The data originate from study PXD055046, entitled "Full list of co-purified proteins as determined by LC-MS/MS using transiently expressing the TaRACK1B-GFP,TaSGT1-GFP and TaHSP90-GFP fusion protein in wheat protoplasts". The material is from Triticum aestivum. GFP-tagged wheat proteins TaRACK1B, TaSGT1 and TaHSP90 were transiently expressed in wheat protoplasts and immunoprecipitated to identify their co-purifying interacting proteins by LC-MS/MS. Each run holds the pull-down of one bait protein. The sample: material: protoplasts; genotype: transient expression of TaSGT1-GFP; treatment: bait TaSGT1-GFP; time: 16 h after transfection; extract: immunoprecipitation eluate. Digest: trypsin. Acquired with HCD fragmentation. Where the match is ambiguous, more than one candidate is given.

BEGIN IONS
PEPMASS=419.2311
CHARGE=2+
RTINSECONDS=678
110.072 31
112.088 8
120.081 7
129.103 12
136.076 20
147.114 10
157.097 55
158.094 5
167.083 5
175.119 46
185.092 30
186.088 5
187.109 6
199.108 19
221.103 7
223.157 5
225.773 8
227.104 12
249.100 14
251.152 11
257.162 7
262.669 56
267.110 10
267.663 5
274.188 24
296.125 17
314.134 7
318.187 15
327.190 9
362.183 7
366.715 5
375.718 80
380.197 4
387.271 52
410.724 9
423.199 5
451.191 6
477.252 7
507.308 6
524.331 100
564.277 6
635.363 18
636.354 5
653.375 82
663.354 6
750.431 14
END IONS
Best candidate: SPEHLVR
ID confidence: high, 99%
Modified residues: none; Calculated mass: 836.4505 Da; Precursor error: -3.3 ppm; Explained intensity: 89%; Bond coverage: 6 of 6; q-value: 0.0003
Fragment assignments: 110.07 [H immonium] | 112.09 [R-17 immonium] | 157.10 [a2] | 158.09 [y1-17] | 167.08 [b2-18] | 175.12 [y1] | 185.09 [b2] | 199.11 [int(PE-28)] | 223.16 [int(HL-28)] | 227.10 [int(PE)] | 249.10 [int(EH-18)] | 251.15 [int(HL)] | 257.16 [y2-17] | 262.67 [y4^2] | 267.11 [int(EH)] | 274.19 [y2] | 296.13 [b3-18] | 314.13 [b3] | 318.19 [y5-18^2] | 327.19 [y5^2] | 366.72 [y6-18^2] | 375.72 [y6^2] | 387.27 [y3] | 410.72 [parent-17^2] | 423.20 [a4] | 451.19 [b4] | 507.31 [y4-17] | 524.33 [y4] | 564.28 [b5] | 635.36 [y5-18] | 636.35 [y5-17] | 653.38 [y5] | 663.35 [b6] | 750.43 [y6]